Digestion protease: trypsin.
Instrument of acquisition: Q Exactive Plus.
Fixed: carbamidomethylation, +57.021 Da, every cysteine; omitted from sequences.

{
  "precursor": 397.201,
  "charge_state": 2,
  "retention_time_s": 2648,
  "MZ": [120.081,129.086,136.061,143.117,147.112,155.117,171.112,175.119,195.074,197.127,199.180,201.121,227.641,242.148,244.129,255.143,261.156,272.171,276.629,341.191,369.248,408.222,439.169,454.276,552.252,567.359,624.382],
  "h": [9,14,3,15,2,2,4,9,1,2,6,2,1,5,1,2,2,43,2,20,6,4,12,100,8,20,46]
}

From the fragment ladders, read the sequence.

The neutral mass of the precursor (m/z 397.201, 2+) is 792.387 Da.

The y ions, taken from the C-terminus, build up from water plus a proton (19.018):
y1 175.119: +156.101 = R
y2 272.171: +97.052 = P
y3 439.169: +166.998 = S(+79.97)
y4 552.252: +113.083 = L/I
Delta (MH+ - last y): 241.14 = possibly L/I + Q (order not shown)

With a proton (1.007) as the starting point, the b ladder from the N-terminus reads:
b2 171.112: +170.105 = possibly A + V, or G + L/I (order not shown)
b3 242.148: +71.036 = A

From these steps alone: [gap 170.105]ALS[+79.9663]PR. Read L as L or I.

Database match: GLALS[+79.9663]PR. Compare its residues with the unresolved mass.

- GL: calculated 170.106, observed 170.105
Peptide mass: 792.390 Da (calculated).

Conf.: 99%
Peak assignments: y4-H3PO4 at 454.276; y2 at 272.171; y3-H3PO4 at 341.191; a2 at 143.117; y3 at 439.169; y1 at 175.119; y4 at 552.252; b3 at 242.148; b2 at 171.112; y4(2+) at 276.629; y2-NH3 at 255.143; y4-H3PO4(2+) at 227.641